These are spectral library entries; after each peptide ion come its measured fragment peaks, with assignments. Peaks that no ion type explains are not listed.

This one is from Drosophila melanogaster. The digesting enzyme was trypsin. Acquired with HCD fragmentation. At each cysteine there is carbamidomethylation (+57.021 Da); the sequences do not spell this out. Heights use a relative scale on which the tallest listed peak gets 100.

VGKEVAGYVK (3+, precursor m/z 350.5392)
101.108,3 imm(K)
129.067,3 internal AG
129.103,100 a2+
130.087,17 y1-NH3+
136.076,24 imm(Y)
139.087,2 b2-H2O+
147.113,31 y1+
186.125,29 internal GK
193.098,9 internal GY-CO
221.093,10 internal GY
228.172,3 y2-H2O+
246.182,24 y2+
258.146,2 internal KE
285.193,3 b3+
292.130,10 internal AGY
297.157,8 internal GKE-H2O
315.167,12 internal GKE
386.241,17 a4+
391.199,7 internal VAGY
396.226,4 b4-H2O+
409.246,7 y3+
414.236,15 b4+
466.268,37 y4+
475.772,6 y9++
485.311,2 a5+
513.305,6 b5+
537.306,25 y5+
636.374,18 y6+
747.408,7 y7-H2O+
765.418,36 y7+
804.428,3 b8+
Confidence: 99%

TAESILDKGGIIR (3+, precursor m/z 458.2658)
102.056,7 imm(E)
145.098,100 a2+
155.082,5 b2-H2O+
173.093,50 b2+
173.129,25 internal SI-CO
175.120,23 y1+
199.072,7 internal ES-H2O
201.088,7 internal AE
201.124,18 internal SI
217.083,10 internal ES
270.110,5 internal AES-H2O
288.120,7 internal AES
288.204,6 y2+
312.157,14 internal ESI-H2O
330.168,7 internal ESI
379.730,5 y7++
436.273,13 y8++
492.816,7 y9++
515.332,50 y5+
536.332,12 y10++
591.848,11 y11-H2O++
600.854,23 y11++
636.375,11 y12++
643.428,35 y6+
758.456,51 y7+
871.541,40 y8+
984.625,7 y9+
Confidence: 99%

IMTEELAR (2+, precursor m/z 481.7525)
102.056,4 imm(E)
104.054,9 imm(M)
112.088,4 imm(R-NH3)
158.093,3 y1-NH3+
175.120,19 y1+
203.104,3 internal TE-CO
213.088,4 internal TE-H2O
217.138,50 a2+
231.099,4 internal TE
245.133,10 b2+
246.158,3 y2+
359.242,8 y3+
416.208,6 y7-H2O++
488.285,18 y4+
617.328,16 y5+
718.376,100 y6+
831.406,13 y7-H2O+
849.418,31 y7+
Confidence: 99%

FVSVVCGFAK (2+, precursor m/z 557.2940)
120.082,100 imm(F)
129.103,19 y1-H2O+
130.087,5 y1-NH3+
147.113,11 y1+
159.114,5 internal VS-CO
187.109,6 internal VS
201.125,5 y2-NH3+
218.151,4 y2+
219.150,68 a2+
247.145,15 b2+
316.167,7 b3-H2O+
365.129,8 internal CGF
422.241,7 y4+
582.273,13 y5+
681.342,18 y6+
780.409,6 y7+
867.443,62 y8+
966.513,6 y9+
Confidence: 99%